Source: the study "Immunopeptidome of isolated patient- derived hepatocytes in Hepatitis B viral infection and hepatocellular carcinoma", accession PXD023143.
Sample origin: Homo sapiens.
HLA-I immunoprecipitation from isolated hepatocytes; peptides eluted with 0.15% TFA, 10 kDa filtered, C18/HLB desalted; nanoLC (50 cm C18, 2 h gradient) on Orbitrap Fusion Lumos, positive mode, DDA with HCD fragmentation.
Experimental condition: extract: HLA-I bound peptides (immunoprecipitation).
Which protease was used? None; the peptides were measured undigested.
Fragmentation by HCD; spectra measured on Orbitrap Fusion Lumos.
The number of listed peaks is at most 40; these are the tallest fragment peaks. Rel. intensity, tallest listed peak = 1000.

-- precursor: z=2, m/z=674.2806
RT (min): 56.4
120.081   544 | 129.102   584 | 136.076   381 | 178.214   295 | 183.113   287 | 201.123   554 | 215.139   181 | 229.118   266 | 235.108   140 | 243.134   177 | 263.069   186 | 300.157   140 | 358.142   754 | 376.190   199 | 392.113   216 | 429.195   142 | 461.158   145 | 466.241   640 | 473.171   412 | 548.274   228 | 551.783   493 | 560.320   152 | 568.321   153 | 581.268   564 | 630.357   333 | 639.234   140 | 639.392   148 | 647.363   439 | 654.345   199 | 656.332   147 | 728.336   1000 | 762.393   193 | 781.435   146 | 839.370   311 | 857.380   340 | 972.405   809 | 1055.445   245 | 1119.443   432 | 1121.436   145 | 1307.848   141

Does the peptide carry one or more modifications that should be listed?
Affirmative: oxidation on M3.

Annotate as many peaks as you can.
466.241,y(4)
581.268,y(5)
728.336,y(6)
857.380,y(7)
429.195,y(7)++
972.405,y(8)
1119.443,y(9)
229.118,b(2)
235.108,y(2)-H2O
839.370,y(7)-H2O
1055.445,y(9)-CH4SO
358.142,b(3)-H2O
473.171,b(4)-H2O
201.123,a(2)
263.069,int. M[Oxidation]D
392.113,int. M[Oxidation]DE
120.081,imm F

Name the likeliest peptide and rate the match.
EVM[Oxidation]DEFDGRSF
Confidence: 99%

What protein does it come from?
Tight junction protein 2 (TJP2, Q9UDY2), residues 141 to 151.